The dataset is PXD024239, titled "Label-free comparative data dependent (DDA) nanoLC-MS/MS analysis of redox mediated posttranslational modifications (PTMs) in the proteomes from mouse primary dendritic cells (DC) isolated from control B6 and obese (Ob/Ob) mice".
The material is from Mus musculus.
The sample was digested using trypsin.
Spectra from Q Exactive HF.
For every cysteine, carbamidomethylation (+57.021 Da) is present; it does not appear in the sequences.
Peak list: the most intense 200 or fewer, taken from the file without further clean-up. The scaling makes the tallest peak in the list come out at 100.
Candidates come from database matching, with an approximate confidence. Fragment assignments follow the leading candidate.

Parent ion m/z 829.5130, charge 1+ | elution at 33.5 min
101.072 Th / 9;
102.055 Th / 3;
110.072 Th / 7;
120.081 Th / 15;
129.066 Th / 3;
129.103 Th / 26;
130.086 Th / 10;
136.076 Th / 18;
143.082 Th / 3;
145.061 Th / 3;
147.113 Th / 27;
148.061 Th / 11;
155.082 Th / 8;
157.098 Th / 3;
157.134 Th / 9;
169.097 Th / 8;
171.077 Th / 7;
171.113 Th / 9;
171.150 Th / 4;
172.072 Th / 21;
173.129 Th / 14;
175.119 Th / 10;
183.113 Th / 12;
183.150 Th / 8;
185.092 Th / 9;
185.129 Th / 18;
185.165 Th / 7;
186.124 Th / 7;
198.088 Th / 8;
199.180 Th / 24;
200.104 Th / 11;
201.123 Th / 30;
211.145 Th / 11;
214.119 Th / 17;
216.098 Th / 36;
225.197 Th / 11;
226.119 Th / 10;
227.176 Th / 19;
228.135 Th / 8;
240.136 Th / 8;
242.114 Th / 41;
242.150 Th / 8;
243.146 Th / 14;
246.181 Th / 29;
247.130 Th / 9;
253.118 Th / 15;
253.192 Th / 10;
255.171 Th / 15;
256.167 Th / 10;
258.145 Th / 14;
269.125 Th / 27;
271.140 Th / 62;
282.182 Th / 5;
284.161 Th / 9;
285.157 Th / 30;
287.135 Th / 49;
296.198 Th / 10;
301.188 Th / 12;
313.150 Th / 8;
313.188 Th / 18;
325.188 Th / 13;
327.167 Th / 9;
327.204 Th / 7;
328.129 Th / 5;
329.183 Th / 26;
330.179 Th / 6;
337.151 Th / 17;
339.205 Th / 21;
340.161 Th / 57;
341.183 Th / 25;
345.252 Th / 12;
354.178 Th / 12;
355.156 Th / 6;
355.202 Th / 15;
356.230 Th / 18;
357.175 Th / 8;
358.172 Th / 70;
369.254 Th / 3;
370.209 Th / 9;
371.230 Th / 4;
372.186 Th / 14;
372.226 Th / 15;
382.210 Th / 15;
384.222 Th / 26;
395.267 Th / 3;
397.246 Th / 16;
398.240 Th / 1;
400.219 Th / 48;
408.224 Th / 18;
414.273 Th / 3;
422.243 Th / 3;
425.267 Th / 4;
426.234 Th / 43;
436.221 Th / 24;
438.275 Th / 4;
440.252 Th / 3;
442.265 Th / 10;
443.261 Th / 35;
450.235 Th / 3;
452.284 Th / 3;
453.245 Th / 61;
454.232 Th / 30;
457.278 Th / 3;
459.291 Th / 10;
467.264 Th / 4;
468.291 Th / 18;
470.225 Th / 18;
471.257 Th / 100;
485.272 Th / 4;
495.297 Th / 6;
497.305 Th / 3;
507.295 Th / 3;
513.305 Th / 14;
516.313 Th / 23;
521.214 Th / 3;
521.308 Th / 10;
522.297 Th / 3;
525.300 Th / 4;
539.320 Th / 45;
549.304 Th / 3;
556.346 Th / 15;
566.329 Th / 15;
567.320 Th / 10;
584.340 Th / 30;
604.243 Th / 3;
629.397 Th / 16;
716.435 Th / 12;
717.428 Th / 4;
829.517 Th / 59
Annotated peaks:
- 147.113: y1
- 246.181: y2
- 345.252: y3
- 459.291: y4
- 516.313: y5
- 629.397: y6
- 716.435: y7
- 201.123: b2
- 371.230: b4
- 485.272: b5
- 584.340: b6
- 129.103: y1-H2O
- 442.265: y4-NH3
- 467.264: b5-H2O
- 566.329: b6-H2O
- 567.320: b6-NH3
- 173.129: a2
- 457.278: a5
- 556.346: a6
- 829.517: parent
Sequence: ISIGNVVK (confidence 0.90)
Theoretical neutral mass: 828.5069 Da | Precursor error: -1.4 ppm | Matched intensity: 17% | Cleavages seen: 7 of 7 | From protein: Talin-1 (Tln1, P26039) | Protein positions: 8-15 | Species: Mus musculus